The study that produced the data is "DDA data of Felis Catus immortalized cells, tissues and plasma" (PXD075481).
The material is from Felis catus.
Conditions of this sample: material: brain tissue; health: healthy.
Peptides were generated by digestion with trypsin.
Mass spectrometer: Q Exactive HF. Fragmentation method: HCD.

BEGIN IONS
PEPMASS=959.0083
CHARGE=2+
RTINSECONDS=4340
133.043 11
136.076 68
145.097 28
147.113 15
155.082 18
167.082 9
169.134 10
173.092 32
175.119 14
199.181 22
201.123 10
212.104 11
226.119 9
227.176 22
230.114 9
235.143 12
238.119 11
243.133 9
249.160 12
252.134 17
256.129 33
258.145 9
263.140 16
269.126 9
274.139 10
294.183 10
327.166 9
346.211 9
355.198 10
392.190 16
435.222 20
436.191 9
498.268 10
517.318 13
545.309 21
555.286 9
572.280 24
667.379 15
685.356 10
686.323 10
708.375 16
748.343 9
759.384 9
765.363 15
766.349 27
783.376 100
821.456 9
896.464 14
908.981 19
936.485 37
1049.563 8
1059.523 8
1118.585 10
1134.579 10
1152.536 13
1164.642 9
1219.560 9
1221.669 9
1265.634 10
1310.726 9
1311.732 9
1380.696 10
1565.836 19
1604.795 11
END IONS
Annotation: y1 +R (175.119) | y6 (759.384) | y9 +TEY (1152.536) | y10 +I (1265.634) | y13 +PLE (1604.795) | b12^2 (708.375) | imm(C(cam)) (133.043) | imm(Y) (136.076)
Sequence: LKAPLEITEYPC[+57.0215]VEVR [high, 90%]
Calculated monoisotopic mass: 1916.0077 Da; Error: -3.0 ppm; Explained intensity: 15%; Bond coverage: 6 of 15; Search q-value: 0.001; Source protein: Ankyrin 2 (ANK2, A0ABI7Y0V4); Location: 1631-1646; Protein's organism: Felis catus; Precursor neutral mass: 1916.002 Da; Order taken from the database: L1-A3, P4-E6, T8-Y10, P11-C12, V13-V15